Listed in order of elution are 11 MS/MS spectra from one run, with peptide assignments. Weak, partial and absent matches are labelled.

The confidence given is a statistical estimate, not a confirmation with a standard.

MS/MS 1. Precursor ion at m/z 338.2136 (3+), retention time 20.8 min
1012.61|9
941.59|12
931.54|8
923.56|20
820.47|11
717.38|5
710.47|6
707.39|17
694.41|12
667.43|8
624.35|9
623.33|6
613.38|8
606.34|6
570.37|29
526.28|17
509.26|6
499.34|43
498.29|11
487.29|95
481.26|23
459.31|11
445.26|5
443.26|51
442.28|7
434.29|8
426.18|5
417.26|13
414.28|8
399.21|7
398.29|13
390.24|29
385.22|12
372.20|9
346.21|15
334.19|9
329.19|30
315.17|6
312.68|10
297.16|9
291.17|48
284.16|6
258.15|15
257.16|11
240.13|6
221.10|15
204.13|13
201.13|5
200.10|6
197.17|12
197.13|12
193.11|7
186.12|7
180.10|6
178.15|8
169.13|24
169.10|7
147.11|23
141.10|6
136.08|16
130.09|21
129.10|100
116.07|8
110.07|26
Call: ATRLKPAQK (confidence 99%)
Formula: C44H81N15O12; Theoretical neutral mass: 1011.6189 Da; Mass error: +0.1 ppm; Backbone bonds with an ion: 6 of 8; Taxon: Homo sapiens; Stretches of unproven order: T2-R3, A7-Q8
Ions assigned: 147.11 [y1] | 346.21 [y3] | 443.26 [y4] | 941.59 [y8] | 329.19 [b3] | 442.28 [b4] | 570.37 [b5] | 667.43 [b6] | 129.10 [y1-H2O] | 130.09 [y1-NH3] | 257.16 [y2-H2O] | 258.15 [y2-NH3] | 414.28 [a4] | 297.16 [int PAQ] | 398.29 [int RLK] | 499.34 [int TRLK]
Probable second peptide in the scan: KIM[Oxidation]HPVSGK [z=3] - 204.13 [y2] | 291.17 [y3] | 390.24 [y4] | 487.29 [y5] | 526.28 [b4] | 624.35 [y6]

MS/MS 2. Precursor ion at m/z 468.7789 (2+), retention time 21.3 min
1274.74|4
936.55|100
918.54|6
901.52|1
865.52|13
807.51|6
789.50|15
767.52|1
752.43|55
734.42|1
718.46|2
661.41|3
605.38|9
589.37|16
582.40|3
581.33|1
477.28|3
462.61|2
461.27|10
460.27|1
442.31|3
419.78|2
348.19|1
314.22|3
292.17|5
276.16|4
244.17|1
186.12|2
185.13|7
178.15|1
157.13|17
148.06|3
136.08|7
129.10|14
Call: ALYKGKKE (confidence 99%)
Formula: C43H73N11O12; Theoretical neutral mass: 935.5440 Da; Mass error: -0.8 ppm; Backbone bonds with an ion: 6 of 7; Taxon: Homo sapiens; Stretches of unproven order: G5-K6
Ions assigned: 148.06 [y1] | 276.16 [y2] | 461.27 [y4] | 589.37 [y5] | 752.43 [y6] | 865.52 [y7] | 185.13 [b2] | 348.19 [b3] | 661.41 [b6] | 789.50 [b7] | 734.42 [y6-H2O] | 157.13 [a2] | 460.27 [precursor-NH3++] | 936.55 [precursor] | 186.12 [int KG] | 292.17 [int YK] | 314.22 [int KGK] | 442.31 [int KGKK] | 477.28 [int YKGK] | 136.08 [imm(Y)]

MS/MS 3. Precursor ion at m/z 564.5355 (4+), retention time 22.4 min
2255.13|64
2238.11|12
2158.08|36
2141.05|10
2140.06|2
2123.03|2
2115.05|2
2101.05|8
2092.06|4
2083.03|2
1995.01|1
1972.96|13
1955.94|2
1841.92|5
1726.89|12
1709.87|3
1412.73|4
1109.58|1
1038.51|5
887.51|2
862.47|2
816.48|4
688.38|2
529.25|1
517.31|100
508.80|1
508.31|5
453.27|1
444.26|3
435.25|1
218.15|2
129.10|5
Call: PGKMDKGEHRQERRDRPY (confidence 90%)
Formula: C93H151N35O29S; Theoretical neutral mass: 2254.1138 Da; Mass error: -0.4 ppm; Backbone bonds with an ion: 7 of 17; Taxon: Homo sapiens; Stretches of unproven order: K6-E8, H9-E12, R13-Y18
Ions assigned: 862.47 [y6] | 1412.73 [y10] | 1726.89 [y13] | 1841.92 [y14] | 1972.96 [y15] | 2101.05 [y16] | 2158.08 [y17] | 529.25 [b5] | 1709.87 [y13-NH3] | 1955.94 [y15-NH3] | 2083.03 [y16-H2O] | 2140.06 [y17-H2O] | 2141.05 [y17-NH3] | 2255.13 [precursor]

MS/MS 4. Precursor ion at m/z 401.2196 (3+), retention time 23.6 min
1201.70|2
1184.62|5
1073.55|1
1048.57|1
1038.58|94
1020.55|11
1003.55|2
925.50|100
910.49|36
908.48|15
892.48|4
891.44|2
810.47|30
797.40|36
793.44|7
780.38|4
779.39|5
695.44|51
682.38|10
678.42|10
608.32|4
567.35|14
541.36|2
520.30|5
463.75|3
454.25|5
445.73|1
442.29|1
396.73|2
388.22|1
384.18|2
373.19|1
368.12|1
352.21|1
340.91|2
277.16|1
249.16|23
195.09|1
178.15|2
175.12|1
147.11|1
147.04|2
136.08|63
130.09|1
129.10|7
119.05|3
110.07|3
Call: YIDDHVRRK (confidence 99%)
Formula: C52H84N18O15; Theoretical neutral mass: 1200.6364 Da; Mass error: +0.5 ppm; Backbone bonds with an ion: 5 of 8; Taxon: Homo sapiens; Stretches of unproven order: H5-R8
Ions assigned: 147.11 [y1] | 695.44 [y5] | 810.47 [y6] | 925.50 [y7] | 1038.58 [y8] | 277.16 [b2] | 129.10 [y1-H2O] | 130.09 [y1-NH3] | 442.29 [y3-NH3] | 541.36 [y4-NH3] | 678.42 [y5-NH3] | 793.44 [y6-NH3] | 396.73 [y6-H2O++] | 908.48 [y7-NH3] | 454.25 [y7-H2O++] | 249.16 [a2] | 368.12 [int DDH] | 110.07 [imm(H)] | 136.08 [imm(Y)]

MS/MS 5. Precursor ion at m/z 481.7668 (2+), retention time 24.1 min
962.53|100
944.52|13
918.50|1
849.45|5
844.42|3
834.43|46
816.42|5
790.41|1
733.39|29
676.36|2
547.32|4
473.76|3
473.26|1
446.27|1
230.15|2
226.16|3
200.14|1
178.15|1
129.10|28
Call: KTGETSRAL (confidence 99%)
Formula: C39H71N13O15; Theoretical neutral mass: 961.5193 Da; Mass error: -0.2 ppm; Backbone bonds with an ion: 5 of 8; Taxon: Homo sapiens; Stretches of unproven order: S6-L9
Ions assigned: 446.27 [y4] | 547.32 [y5] | 676.36 [y6] | 733.39 [y7] | 834.43 [y8] | 230.15 [b2] | 816.42 [y8-H2O] | 473.26 [precursor-NH3++] | 962.53 [precursor]

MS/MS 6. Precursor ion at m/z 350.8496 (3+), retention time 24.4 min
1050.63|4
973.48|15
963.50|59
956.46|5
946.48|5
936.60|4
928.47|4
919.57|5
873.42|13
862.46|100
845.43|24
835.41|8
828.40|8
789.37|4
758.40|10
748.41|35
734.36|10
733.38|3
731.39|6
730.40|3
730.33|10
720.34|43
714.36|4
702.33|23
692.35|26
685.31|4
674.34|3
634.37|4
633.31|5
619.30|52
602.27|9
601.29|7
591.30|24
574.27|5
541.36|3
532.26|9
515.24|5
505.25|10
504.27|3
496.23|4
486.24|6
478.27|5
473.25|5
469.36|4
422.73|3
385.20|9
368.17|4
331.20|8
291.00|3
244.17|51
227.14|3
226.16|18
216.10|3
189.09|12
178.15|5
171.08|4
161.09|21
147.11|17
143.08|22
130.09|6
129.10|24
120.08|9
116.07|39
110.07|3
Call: STNNRFSPK (confidence 99%)
Formula: C44H71N15O15; Theoretical neutral mass: 1049.5254 Da; Mass error: +1.5 ppm; Backbone bonds with an ion: 8 of 8; Taxon: Homo sapiens; Stretches of unproven order: none
Ions assigned: 147.11 [y1] | 244.17 [y2] | 331.20 [y3] | 478.27 [y4] | 634.37 [y5] | 748.41 [y6] | 862.46 [y7] | 963.50 [y8] | 189.09 [b2] | 720.34 [b6] | 129.10 [y1-H2O] | 130.09 [y1-NH3] | 226.16 [y2-H2O] | 227.14 [y2-NH3] | 730.40 [y6-H2O] | 731.39 [y6-NH3] | 845.43 [y7-NH3] | 422.73 [y7-H2O++] | 946.48 [y8-NH3] | 473.25 [y8-H2O++] | 171.08 [b2-H2O] | 702.33 [b6-H2O] | 789.37 [b7-H2O] | 161.09 [a2] | 692.35 [a6] | 216.10 [int TN] | 385.20 [int NNR] | 486.24 [int TNNR] | 505.25 [int NRFS] | 532.26 [int NNRF] | 120.08 [imm(F)]

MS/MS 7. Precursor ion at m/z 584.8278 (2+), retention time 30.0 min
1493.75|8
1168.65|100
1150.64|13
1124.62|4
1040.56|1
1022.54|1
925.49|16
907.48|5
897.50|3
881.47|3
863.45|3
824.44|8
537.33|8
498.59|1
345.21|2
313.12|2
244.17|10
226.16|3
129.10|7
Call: RAFSFSKTPK (confidence 90%)
Formula: C54H85N15O14; Theoretical neutral mass: 1167.6400 Da; Mass error: +0.9 ppm; Backbone bonds with an ion: 3 of 9; Taxon: Homo sapiens; Stretches of unproven order: R1-K7
Ions assigned: 244.17 [y2] | 345.21 [y3] | 824.44 [b7] | 925.49 [b8] | 1022.54 [b9] | 129.10 [y1-H2O] | 226.16 [y2-H2O] | 907.48 [b8-H2O] | 897.50 [a8] | 1168.65 [precursor]

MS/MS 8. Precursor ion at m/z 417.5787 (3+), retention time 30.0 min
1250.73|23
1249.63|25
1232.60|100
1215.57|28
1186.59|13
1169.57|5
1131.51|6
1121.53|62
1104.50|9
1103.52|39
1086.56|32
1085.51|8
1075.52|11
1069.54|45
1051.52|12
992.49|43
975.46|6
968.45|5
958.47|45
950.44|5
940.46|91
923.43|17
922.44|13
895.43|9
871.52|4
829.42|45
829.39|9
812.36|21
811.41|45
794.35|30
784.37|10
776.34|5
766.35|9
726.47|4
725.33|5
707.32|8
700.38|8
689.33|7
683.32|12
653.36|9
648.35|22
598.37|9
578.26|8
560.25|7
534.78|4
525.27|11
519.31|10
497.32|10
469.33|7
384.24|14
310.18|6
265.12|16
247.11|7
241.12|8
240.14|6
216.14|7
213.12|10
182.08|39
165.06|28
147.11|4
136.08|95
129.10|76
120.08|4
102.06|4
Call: RLNLTKYSQK (confidence 90%)
Formula: C55H95N17O16; Theoretical neutral mass: 1249.7143 Da; Mass error: +0.0 ppm; Backbone bonds with an ion: 5 of 9; Taxon: Homo sapiens; Stretches of unproven order: R1-N3, Y7-Q9
Ions assigned: 147.11 [y1] | 525.27 [y4] | 653.36 [y5] | 384.24 [b3] | 497.32 [b4] | 598.37 [b5] | 726.47 [b6] | 129.10 [y1-H2O] | 871.52 [b7-H2O] | 469.33 [a4] | 1250.73 [precursor] | 136.08 [imm(Y)]

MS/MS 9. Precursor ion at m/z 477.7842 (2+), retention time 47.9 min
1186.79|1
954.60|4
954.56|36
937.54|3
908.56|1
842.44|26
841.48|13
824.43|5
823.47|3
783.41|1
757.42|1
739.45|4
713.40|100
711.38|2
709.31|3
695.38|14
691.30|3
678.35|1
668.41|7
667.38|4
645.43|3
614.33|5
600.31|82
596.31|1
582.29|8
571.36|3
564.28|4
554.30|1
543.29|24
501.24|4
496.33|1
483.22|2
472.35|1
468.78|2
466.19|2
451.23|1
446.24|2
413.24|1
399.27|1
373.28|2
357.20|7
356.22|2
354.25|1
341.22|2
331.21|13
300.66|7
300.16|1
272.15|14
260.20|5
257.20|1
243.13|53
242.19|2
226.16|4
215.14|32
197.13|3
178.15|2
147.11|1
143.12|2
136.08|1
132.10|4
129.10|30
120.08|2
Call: [Gln->pyro-Glu]-QENKVLKI (confidence 90%)
Formula: C43H75N11O13; Theoretical neutral mass: 953.5546 Da; Mass error: -0.8 ppm; Backbone bonds with an ion: 4 of 7; Taxon: Homo sapiens; Stretches of unproven order: Q1-K4
Ions assigned: 132.10 [y1] | 260.20 [y2] | 373.28 [y3] | 472.35 [y4] | 483.22 [b4] | 582.29 [b5] | 695.38 [b6] | 823.47 [b7] | 242.19 [y2-H2O] | 466.19 [b4-NH3] | 564.28 [b5-H2O] | 678.35 [b6-NH3] | 554.30 [a5] | 667.38 [a6] | 468.78 [precursor-H2O++] | 954.56 [precursor]

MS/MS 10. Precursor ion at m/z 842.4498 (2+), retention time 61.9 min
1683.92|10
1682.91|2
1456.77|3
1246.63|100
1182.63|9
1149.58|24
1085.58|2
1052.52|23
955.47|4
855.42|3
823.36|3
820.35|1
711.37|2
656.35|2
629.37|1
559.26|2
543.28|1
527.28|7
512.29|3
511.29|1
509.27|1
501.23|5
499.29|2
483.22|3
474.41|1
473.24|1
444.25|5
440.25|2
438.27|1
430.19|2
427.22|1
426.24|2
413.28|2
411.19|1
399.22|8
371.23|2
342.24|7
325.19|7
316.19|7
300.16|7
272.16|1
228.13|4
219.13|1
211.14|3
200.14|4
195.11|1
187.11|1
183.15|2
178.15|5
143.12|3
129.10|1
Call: NLPLPPPPPPRGGDLM[Oxidation] (confidence 75%)
Ions assigned: 955.47 [y9] | 1052.52 [y10] | 1149.58 [y11] | 1246.63 [y12] | 1456.77 [y14] | 228.13 [b2] | 325.19 [b3] | 438.27 [b4] | 1085.58 [y11-CH4SO] | 1182.63 [y12-CH4SO] | 200.14 [a2] | 183.15 [int LP-CO] | 195.11 [int PP] | 211.14 [int LP]

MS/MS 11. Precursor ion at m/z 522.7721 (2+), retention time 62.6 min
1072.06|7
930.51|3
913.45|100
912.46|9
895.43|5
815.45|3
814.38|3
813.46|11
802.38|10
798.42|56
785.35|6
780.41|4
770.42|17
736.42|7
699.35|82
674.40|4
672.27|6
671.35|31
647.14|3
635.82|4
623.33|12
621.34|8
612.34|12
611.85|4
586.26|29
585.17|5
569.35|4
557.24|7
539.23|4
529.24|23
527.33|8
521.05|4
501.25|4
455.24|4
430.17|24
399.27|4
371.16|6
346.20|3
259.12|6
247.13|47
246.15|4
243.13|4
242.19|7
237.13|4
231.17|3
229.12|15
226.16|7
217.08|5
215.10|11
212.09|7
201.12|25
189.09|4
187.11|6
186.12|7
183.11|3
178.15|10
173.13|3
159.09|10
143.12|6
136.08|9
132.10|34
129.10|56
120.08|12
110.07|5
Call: YEHVGIVDI (confidence 99%)
Formula: C48H73N11O15; Theoretical neutral mass: 1043.5288 Da; Mass error: +0.8 ppm; Backbone bonds with an ion: 6 of 8; Taxon: Homo sapiens; Stretches of unproven order: Y1-H3
Ions assigned: 132.10 [y1] | 247.13 [y2] | 346.20 [y3] | 430.17 [b3] | 529.24 [b4] | 586.26 [b5] | 699.35 [b6] | 798.42 [b7] | 913.45 [b8] | 229.12 [y2-H2O] | 780.41 [b7-H2O] | 895.43 [b8-H2O] | 501.25 [a4] | 671.35 [a6] | 770.42 [a7] | 187.11 [int VD-CO] | 215.10 [int VD] | 237.13 [int HV] | 110.07 [imm(H)] | 136.08 [imm(Y)]

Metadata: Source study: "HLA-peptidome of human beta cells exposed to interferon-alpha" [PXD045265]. The sample material stems from Homo sapiens. Immunopeptidomics of the human ECN90 beta-cell line, resting or exposed to interferon-alpha, to see how the cytokine changes the HLA class I peptide repertoire. Only interferon-alpha-treated runs are present in this subset, with biological replicates split into odd and even HPLC fractions. Conditions of this sample: strain: ECN90 beta-cell line; material: pancreatic beta cells; treatment: interferon-alpha; fraction: odd HPLC fractions pool. A protease was not used on the sample before the peptides were measured. Which instrument? Q Exactive HF.